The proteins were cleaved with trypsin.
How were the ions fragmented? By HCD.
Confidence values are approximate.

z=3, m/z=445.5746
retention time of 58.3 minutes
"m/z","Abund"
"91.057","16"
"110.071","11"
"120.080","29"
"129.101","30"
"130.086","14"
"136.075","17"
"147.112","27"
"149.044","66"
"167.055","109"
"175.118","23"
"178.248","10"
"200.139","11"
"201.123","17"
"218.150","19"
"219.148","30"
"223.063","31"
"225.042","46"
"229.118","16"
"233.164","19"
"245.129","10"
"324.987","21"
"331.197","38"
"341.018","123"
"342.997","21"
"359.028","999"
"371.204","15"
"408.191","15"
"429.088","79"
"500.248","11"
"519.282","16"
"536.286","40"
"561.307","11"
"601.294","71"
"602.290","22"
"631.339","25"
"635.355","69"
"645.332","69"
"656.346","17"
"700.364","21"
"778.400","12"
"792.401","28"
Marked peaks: 147.112 (y1 +K), 371.204 (y3 +SH), 500.248 (y4 +E), 601.294 (y5 +T), 700.364 (y6 +V), 536.286 (b4), 635.355 (b5 +V), 129.101 (y1-H2O), 130.086 (y1-NH3), 110.071 (immonium H), 120.080 (immonium F), 136.075 (immonium Y)
Candidate: KPFYVVTESHK [90%]
Calculated mass: 1333.7030 Da | Intensity explained: 16% | Backbone bonds with an ion: 6 of 10 | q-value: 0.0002 | Observed mass: 1333.702 Da